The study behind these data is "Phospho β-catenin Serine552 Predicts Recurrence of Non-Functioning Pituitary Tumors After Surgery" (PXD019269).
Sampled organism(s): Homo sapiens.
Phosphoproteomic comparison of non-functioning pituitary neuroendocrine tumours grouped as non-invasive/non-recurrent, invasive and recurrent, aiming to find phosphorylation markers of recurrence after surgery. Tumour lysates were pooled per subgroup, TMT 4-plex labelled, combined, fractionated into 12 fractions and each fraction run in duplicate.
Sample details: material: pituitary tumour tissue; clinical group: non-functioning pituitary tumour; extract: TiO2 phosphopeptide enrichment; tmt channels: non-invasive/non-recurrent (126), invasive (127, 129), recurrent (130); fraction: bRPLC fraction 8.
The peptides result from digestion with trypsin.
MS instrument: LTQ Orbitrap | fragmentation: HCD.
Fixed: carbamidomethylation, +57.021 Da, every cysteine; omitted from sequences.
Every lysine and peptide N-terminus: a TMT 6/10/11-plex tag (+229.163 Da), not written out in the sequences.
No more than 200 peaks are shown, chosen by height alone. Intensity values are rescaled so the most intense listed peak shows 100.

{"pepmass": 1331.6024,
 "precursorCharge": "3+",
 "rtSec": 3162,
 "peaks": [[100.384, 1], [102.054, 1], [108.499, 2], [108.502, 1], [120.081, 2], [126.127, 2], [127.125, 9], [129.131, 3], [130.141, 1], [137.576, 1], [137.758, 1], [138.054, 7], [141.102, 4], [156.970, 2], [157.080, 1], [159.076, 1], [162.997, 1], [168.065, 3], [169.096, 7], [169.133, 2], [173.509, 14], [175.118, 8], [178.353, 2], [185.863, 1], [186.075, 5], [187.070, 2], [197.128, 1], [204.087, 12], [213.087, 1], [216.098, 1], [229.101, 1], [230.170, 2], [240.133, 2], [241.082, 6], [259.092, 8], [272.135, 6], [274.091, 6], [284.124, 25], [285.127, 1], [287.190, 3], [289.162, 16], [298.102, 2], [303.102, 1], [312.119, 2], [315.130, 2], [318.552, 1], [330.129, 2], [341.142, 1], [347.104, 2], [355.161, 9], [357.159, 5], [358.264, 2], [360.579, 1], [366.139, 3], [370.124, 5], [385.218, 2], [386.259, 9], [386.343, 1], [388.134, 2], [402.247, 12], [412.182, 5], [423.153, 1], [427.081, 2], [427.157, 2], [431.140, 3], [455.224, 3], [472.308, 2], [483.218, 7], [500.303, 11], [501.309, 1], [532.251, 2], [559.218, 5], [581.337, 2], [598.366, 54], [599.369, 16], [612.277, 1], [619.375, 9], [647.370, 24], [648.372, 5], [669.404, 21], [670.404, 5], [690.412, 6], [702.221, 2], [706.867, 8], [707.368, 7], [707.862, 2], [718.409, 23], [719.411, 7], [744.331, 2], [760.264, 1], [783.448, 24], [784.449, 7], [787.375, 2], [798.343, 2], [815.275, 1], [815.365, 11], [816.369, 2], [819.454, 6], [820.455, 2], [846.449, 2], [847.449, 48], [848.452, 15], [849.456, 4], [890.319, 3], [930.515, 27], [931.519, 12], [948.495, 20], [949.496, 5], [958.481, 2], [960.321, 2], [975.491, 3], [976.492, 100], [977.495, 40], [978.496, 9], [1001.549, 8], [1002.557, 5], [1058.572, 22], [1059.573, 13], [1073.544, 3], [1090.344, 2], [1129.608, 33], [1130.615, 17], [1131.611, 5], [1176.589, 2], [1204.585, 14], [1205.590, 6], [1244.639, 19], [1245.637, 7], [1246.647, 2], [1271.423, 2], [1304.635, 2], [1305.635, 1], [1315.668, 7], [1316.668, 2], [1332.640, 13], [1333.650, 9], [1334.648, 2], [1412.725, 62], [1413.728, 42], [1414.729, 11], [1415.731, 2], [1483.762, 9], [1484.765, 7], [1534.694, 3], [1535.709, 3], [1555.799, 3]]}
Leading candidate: GVNFAEEPMQSDSEDGEEEEAAPADAGAFNAPVINR
Confidence in the match: 99%
Modified residues: only the fixed ones; Calculated mass: 3991.7857 Da; Precursor error: -0.1 ppm; Explained intensity: 87%; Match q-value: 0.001; Protein match: cAMP-dependent protein kinase type II-beta regulatory subunit (PRKAR2B, P31323); Observed mass: 3991.785 Da; Order not fixed by the main ion series: Q10-D12, S13-A21, P32-V33
Assignments:
976.49,b7
1412.73,y14
598.37,y5
847.45,b6
1413.73,y14 13C
977.50,b7 13C
1129.61,y11
930.52,y8
284.12,PAD internal
647.37,b4
783.45,y7
718.41,b5
1058.57,y10
669.40,y6
948.50,a7
1244.64,y12
1130.62,y11 13C
289.16,y2
599.37,y5 13C
848.45,b6 13C
1204.59,b9
1059.57,y10 13C
931.52,y8 13C
402.25,y3
500.30,b3
1414.73,y14 13C2
1483.76,y15
355.16,APAD internal
127.13,reporter ion
619.38,a4
386.26,b2
978.50,b7 13C2
706.87,y14^2
259.09,EE internal
175.12,y1
1001.55,y9
1245.64,y12 13C
719.41,b5 13C
1315.67,y13
784.45,y7 13C
1484.77,y15 13C
483.22,PADAGA internal
169.10,AP internal
707.37,y14^2 13C
690.41,a5
1205.59,b9 13C
819.45,a6
272.14,y2-NH3
241.08,EE-H2O internal
670.40,y6 13C
949.50,a7 13C
357.16,PMQ internal
370.12,EEE-H2O internal
559.22,PMQSD internal
648.37,b4 13C
1131.61,y11 13C2
412.18,PADAG internal
1002.56,y9 13C
849.46,b6 13C2
141.10,AP-CO internal
1534.69,b12
431.14,EDGE internal
129.13,reporter ion
287.19,b1
1073.54,b8
1535.71,b12 13C
126.13,reporter ion
581.34,y5-NH3
1415.73,y14 13C3
1176.59,a9
820.46,a6 13C
358.26,a2
388.13,EEE internal
1316.67,y13 13C
120.08,Imm-F
312.12,AEE-H2O internal
240.13,AAP internal
315.13,ADAG internal
187.07,GE internal
230.17,tag ion
169.13,PV-CO internal
958.48,b7-H2O
472.31,a3
1246.65,y12 13C2
330.13,AEE internal
385.22,y3-NH3
130.14,reporter ion
216.10,QS internal
285.13,PAD internal 13C
197.13,PV internal
102.05,Imm-E
229.10,PM internal
501.31,b3 13C
159.08,GE-CO internal